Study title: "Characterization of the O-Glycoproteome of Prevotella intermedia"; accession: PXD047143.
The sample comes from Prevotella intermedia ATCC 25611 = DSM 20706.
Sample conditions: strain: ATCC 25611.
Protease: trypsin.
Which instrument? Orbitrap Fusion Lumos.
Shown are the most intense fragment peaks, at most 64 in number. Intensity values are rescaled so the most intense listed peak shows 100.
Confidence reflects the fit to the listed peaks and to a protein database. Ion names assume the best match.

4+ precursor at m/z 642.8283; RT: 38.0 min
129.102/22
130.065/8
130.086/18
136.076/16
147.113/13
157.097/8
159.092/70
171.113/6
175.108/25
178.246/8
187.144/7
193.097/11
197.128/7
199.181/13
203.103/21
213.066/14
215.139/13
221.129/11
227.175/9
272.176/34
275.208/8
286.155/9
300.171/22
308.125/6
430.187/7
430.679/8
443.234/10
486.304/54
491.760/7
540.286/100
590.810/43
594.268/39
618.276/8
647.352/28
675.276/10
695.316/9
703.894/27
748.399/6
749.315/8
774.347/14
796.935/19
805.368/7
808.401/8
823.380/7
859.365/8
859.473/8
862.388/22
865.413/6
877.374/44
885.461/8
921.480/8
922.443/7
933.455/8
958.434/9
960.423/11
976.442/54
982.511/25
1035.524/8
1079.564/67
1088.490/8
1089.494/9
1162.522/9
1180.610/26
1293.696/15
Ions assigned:
ion	m/z
y1 +K	147.113
y2 +K	275.208
y4 +PN	486.304
y6 +FD	748.399
y7 +H	885.461
y7(2+)	443.234
y8 +P	982.511
y8(2+)	491.760
y9 +P	1079.564
y9(2+)	540.286
y10 +T	1180.610
y10(2+)	590.810
y11 +I	1293.696
y11(2+)	647.352
y12(2+) +I	703.894
y13(2+) +W	796.935
b2 +TT	203.103
b6	618.276
b7 +M	749.315
b8 +Q	877.374
b9 +V	976.442
b10 +W	1162.522
y1-H2O	129.102
y1-NH3	130.086
b8-H2O	859.365
b8-H2O(2+)	430.187
b8-NH3(2+)	430.679
b9-H2O	958.434
a2	175.108
int IT-CO	187.144
int IT-H2O	197.128
int II-CO	199.181
int IT	215.139
int II	227.175
int WI-CO	272.176
int VW	286.155
int WI	300.171
int PPHFD	594.268
imm(W)	159.092
Interpretation: TTDGKDMQVWIITPPHFDPNKK - 0.99
Formula: C116H178N30O34S
Error: -0.1 ppm
Explained intensity: 79%
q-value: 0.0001
Measured neutral mass: 2567.284 Da
Stretches of unproven order: D3-D6, F17-D18, P19-N20